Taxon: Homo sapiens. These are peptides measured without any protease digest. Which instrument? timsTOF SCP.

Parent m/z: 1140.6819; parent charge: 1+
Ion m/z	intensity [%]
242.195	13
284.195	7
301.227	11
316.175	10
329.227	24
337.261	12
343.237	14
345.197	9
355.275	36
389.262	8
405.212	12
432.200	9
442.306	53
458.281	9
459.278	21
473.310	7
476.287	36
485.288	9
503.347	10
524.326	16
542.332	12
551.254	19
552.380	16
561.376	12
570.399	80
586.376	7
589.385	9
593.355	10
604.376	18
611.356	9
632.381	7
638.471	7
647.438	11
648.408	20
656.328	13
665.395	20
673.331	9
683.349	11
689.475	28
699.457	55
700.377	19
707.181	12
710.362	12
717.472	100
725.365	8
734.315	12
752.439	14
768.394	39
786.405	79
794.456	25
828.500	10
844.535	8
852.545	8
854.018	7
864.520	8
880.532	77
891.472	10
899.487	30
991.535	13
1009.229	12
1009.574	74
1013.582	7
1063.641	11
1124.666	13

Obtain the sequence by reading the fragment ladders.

Precursor m/z 1140.6819 at 1+ works out to 1139.675 Da neutral mass.

With a proton (1.007) as the starting point, the b ladder from the N-terminus reads:
b 355.275: +354.268 = a gap, not read here
b 442.306: +87.031 = S
b 570.399: +128.093 = K
b 717.472: +147.073 = F
b 880.532: +163.060 = Y
b 1009.574: +129.042 = E
(MH+ - H2O) less the final b ion: 113.10 = L/I

Combined: {354.268}SKFYEL. These steps give only the mass of each gap. Leu and Ile weigh the same, so both are written L.

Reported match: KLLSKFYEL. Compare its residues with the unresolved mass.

KLL accounts for the 354.268 gap (calc. 354.263).
Its calculated mass is 1139.659 Da, and the precursor gives 1139.675.

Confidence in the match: high
Assigned peaks: b3 355.28, b4 442.31, int LSKF 476.29, b5-H2O 552.38, b5 570.40, a6 689.48, b6-H2O 699.46, b6 717.47, y6-H2O 768.39, y6 786.41, a7 852.55, b7 880.53, y7 899.49, b8 1009.57